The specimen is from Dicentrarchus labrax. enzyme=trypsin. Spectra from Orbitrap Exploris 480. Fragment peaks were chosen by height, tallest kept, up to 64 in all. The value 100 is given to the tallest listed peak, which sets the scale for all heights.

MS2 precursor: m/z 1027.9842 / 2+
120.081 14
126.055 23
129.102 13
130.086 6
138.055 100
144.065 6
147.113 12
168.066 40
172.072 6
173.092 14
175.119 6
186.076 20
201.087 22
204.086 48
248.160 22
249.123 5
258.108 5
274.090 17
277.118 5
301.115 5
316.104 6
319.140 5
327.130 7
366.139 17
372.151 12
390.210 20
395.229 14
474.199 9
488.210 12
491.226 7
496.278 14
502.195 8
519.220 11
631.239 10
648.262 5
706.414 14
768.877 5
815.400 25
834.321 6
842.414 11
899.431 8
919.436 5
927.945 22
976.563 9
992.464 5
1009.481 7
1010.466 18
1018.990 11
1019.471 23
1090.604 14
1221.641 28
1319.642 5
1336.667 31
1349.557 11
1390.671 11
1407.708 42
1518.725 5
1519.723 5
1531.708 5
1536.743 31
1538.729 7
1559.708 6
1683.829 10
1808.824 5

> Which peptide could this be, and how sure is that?
AEGNFEADMNNRPLTFTK, probability 0.99

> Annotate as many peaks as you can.
imm(F)	120.081
y1-18	129.102
y1-17	130.086
y1	147.113
int GN	172.072
a2	173.092
b2	201.087
y2	248.160
int TF	249.123
b3	258.108
int FE	277.118
int EGN	301.115
int GNF	319.140
b4	372.151
y3	395.229
a5	491.226
y4	496.278
b5-17	502.195
b5	519.220
b6-17	631.239
b6	648.262
y6	706.414
y13^2	768.877
b8	834.321
y14^2	842.414
y15^2	899.431
y16-17^2	919.436
y16^2	927.945
y8	976.563
y17^2	992.464
prec-17^2	1019.471
y9	1090.604
y10	1221.641
y11-17	1319.642
y11	1336.667
b12	1349.557
y12-17	1390.671
y12	1407.708
y13-18	1518.725
y13-17	1519.723
y13	1536.743
y14	1683.829

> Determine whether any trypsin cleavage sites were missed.
None.

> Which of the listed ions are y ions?
y1, y2, y3, y4, y6, y8, y9, y10, y11, y12, y13, y14, y15, y16 and y17.

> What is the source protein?
C-type lectin domain-containing protein (A0A8C4DMR5), residues 202 to 219; number of other genes with the same peptide: 4.

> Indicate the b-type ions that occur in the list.
b2, b3, b4, b5, b6, b8 and b12.